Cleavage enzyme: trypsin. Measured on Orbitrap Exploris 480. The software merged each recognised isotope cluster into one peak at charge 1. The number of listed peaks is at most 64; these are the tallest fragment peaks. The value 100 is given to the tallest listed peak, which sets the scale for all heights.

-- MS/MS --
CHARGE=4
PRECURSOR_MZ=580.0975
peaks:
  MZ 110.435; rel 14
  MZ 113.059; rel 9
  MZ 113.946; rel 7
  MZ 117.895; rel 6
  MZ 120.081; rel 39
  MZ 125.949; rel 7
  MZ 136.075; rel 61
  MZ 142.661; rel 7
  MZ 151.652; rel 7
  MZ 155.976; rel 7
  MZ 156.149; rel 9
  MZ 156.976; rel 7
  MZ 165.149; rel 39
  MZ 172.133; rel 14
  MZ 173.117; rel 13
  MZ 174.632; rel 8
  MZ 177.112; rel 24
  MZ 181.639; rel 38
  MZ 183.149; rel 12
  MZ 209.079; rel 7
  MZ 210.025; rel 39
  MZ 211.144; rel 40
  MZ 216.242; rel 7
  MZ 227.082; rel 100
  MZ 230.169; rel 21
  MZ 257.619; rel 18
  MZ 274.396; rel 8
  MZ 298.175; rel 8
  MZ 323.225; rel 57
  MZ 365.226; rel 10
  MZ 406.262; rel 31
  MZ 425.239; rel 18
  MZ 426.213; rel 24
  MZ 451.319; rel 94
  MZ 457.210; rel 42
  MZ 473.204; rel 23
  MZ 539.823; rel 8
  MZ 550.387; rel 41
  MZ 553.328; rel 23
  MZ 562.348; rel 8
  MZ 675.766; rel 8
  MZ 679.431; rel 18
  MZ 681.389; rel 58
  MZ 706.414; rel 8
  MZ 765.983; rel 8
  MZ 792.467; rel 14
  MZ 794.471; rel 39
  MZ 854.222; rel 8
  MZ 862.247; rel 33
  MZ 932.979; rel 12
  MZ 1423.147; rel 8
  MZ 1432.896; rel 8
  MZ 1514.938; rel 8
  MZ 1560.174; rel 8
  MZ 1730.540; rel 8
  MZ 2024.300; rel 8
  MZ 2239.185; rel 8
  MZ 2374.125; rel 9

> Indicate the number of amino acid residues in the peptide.
Number of residues: 15.

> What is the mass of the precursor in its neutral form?
Computed: 2316.361 Da. Method: (m/z − 1.00728) × 4.

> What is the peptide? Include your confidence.
(tmtpro)-TFQLYSPLLASIEVK(tmtpro)
Assignment confidence: confident

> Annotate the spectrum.
y1 451.32 | y2 550.39 | y3 679.43 | b1 406.26 | b2 553.33 | b3 681.39 | b4 794.47 | internal SPL 298.18 | F immonium 120.08 | Y immonium 136.08